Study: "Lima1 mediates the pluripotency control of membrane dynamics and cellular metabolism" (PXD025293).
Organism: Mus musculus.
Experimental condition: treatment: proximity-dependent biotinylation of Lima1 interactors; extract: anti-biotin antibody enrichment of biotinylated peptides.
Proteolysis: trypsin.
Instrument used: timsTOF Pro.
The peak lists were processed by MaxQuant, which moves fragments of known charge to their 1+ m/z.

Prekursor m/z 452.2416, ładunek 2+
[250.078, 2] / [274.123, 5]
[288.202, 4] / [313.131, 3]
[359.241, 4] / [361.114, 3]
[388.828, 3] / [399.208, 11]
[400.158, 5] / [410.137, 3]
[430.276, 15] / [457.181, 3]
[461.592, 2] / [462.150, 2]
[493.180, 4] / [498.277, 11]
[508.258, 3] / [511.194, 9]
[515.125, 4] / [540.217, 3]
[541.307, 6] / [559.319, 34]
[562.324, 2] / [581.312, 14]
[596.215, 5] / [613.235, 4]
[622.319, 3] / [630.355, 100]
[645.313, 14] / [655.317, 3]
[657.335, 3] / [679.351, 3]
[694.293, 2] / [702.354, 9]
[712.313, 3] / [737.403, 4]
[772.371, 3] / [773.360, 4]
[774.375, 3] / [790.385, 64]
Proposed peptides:
#1 LC[Carbamidomethyl]AEAALR (0.99)
PTMs: carbamidomethylation on C2; Molecular formula: C37H66N12O12S; Cleavages seen: 6 of 7; From protein: Proliferation-associated protein 2G4 (Pa2g4, P50580); Residues: 148-155; Taxon: Mus musculus; Observed mass: 902.469 Da; Termini: one end was not made by the enzyme
Peak labels:
y6	630.355
y7	790.385
y5	559.319
y4	430.276
y5-H2O	541.307
b2	274.123
y2	288.202
y3	359.241
y7-NH3	773.360
y7-H2O	772.371
internal-C[Carbamidomethyl]AE	361.114